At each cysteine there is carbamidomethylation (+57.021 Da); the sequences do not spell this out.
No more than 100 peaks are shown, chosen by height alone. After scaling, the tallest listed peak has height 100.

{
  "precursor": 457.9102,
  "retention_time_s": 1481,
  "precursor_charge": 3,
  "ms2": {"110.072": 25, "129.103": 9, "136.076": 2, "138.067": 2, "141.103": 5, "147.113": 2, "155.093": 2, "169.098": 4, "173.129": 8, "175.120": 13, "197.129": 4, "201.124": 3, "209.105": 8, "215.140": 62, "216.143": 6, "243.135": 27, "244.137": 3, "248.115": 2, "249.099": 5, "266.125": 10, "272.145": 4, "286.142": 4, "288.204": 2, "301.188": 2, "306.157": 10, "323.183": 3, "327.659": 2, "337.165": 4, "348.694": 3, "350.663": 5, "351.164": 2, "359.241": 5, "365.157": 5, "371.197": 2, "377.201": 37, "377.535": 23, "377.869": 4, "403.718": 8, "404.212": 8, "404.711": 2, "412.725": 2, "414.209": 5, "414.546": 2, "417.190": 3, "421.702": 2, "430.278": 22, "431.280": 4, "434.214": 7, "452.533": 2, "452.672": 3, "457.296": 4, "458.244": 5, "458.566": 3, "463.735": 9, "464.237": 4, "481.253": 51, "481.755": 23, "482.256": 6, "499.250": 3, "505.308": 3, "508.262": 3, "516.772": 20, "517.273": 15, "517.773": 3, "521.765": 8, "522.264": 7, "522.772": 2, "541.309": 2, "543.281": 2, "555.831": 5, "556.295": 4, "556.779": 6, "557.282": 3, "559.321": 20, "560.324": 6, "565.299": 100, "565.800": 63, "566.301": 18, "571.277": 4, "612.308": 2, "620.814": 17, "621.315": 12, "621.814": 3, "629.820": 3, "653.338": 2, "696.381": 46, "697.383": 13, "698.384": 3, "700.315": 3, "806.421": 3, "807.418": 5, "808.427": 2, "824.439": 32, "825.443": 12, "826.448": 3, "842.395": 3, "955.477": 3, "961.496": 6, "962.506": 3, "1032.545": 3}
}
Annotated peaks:
175.120	y_1 +R
288.204	y_2 +L
359.241	y_3 +A
430.278	y_4 +A
559.321	y_5 +E
696.381	y_6 +H
348.694	y_6²⁺
824.439	y_7 +Q
412.725	y_7²⁺
961.496	y_8 +H
481.253	y_8²⁺
1032.545	y_9 +A
516.772	y_9²⁺
565.299	y_10²⁺ +P
377.201	y_10³⁺
629.820	y_11²⁺ +E
243.135	b_2 +IE
541.309	y_5-H2O
807.418	y_7-NH3
403.718	y_7-H2O²⁺
404.212	y_7-NH3²⁺
508.262	y_9-NH3²⁺
556.295	y_10-H2O²⁺
620.814	y_11-H2O²⁺
215.140	a_2
141.103	internal PA-CO
169.098	internal PA
209.105	internal AH
266.125	internal HQ
306.157	internal PAH
337.165	internal AHQ
434.214	internal PAHQ
571.277	internal PAHQH
700.315	internal PAHQHE
110.072	imm. H
216.143	a_2 13C
244.137	b_2 13C
377.535	y_10³⁺ 13C
377.869	y_10³⁺ 13C2
404.711	y_7-NH3²⁺ 13C
431.280	y_4 13C
481.755	y_8²⁺ 13C
482.256	y_8²⁺ 13C2
517.273	y_9²⁺ 13C
517.773	y_9²⁺ 13C2
560.324	y_5 13C
565.800	y_10²⁺ 13C
566.301	y_10²⁺ 13C2
621.315	y_11-H2O²⁺ 13C
621.814	y_11-H2O²⁺ 13C2
697.383	y_6 13C
698.384	y_6 13C2
808.427	y_7-NH3 13C
825.443	y_7 13C
826.448	y_7 13C2
962.506	y_8 13C
Top candidate: IEPAHQHEAALR, confident
Calculated monoisotopic mass: 1370.7055 Da | Precursor error: +2.4 ppm | Explained intensity: 83% | Bond coverage: 11 of 11 | Source protein: Mediator of RNA polymerase II transcription subunit 26 (MED26, O95402) | Location: 84-95 | Measured neutral mass: 1370.709 Da

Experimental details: The sample analysed here came from Homo sapiens. Fragmentation used: HCD.